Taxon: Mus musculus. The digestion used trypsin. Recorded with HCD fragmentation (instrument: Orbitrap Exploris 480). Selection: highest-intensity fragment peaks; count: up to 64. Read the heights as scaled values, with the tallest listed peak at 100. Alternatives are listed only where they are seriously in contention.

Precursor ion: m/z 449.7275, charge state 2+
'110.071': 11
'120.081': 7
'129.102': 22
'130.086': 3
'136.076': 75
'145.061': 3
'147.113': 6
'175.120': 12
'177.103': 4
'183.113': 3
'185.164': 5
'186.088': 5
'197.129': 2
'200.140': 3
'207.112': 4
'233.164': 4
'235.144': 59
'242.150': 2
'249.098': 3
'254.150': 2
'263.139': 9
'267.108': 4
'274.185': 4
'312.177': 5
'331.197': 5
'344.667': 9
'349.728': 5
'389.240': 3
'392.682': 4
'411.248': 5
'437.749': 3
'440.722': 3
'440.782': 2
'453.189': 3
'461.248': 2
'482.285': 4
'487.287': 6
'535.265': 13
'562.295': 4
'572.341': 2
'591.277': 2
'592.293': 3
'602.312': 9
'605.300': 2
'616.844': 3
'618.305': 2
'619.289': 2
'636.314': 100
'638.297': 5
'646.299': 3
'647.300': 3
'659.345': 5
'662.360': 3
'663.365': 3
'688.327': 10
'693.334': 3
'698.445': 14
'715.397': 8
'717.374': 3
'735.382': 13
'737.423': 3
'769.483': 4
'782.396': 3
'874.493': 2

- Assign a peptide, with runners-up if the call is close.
  YVTSC[Carbamidomethyl]LR
Certainty: high
Next best: n/a

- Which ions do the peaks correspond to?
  {"Y immonium": 136.076, "y1": 175.120, "a2": 235.144, "b2": 263.139, "precursor-H2O(2+)": 440.722, "y4": 535.265, "y5-H2O": 618.305, "y5-NH3": 619.289, "y5": 636.314, "y6-H2O": 717.374, "y6": 735.382}